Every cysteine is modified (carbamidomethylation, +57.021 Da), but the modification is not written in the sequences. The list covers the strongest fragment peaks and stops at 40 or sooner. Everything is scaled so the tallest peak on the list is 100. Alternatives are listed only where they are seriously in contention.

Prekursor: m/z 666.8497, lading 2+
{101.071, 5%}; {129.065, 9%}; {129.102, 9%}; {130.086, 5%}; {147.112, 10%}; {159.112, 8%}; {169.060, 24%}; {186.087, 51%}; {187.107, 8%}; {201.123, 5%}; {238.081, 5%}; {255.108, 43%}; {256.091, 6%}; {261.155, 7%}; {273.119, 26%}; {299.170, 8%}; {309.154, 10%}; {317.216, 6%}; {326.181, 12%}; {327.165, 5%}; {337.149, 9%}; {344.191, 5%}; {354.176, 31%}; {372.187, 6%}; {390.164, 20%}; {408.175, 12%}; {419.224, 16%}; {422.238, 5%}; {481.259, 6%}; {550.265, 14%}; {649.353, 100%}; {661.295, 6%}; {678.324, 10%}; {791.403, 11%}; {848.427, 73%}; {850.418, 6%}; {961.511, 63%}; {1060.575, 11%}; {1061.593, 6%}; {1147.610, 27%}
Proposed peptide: GQSVIGLQMGTNK
Confidence: firm
Runners-up: -
Elemental formula: C55H97N17O19S
Error: -1.4 ppm
Matched intensity: 70%
Bond coverage: 10 of 12
Peaks accounted for:
Q immonium: 101.071
y1-H2O+: 129.102
y1-NH3+: 130.086
y1+: 147.112
int. SV-CO: 159.112
b2-NH3+: 169.060
b2+: 186.087
int. SV: 187.107
b3-H2O+: 255.108
b3-NH3+: 256.091
y2+: 261.155
b3+: 273.119
int. GLQ: 299.170
y3-H2O+: 344.191
b4-H2O+: 354.176
b4+: 372.187
y4+: 419.224
y9++: 481.259
y5+: 550.265
y6-NH3+: 661.295
y6+: 678.324
y7+: 791.403
y8+: 848.427
y9+: 961.511
y10+: 1060.575
y11+: 1147.610

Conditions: The sample analysed here came from Homo sapiens. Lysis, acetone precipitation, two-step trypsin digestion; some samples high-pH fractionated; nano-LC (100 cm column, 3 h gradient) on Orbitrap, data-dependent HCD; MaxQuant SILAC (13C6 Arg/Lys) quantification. Sample conditions: strain: HCA2-hTert; material: primary fibroblasts; genotype: ATG5 knockout; treatment: heavy SILAC labeling (13C6 Arg, 13C6 Lys); time: 4 days of labeling; medium: SILAC MEM with 15% dialyzed FBS; setting: confluent quiescent culture; fraction: 8. The fragmentation method was HCD.